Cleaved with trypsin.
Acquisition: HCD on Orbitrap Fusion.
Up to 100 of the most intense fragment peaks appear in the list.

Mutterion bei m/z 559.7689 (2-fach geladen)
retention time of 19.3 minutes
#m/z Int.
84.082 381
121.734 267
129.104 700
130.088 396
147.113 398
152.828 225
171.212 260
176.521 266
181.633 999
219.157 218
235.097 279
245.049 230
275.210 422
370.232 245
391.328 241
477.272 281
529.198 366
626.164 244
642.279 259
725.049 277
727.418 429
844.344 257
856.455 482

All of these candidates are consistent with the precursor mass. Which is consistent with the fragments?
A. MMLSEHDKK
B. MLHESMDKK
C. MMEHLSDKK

Answer: C

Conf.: 99%
Peak identities: 84.082 is K-NH3 immonium, 129.104 is y1-H2O, 130.088 is y1-NH3, 147.113 is y1, 235.097 is a2, 275.210 is y2, 477.272 is y4, 529.198 is b4, 642.279 is b5, 727.418 is y6, 844.344 is b7, 856.455 is y7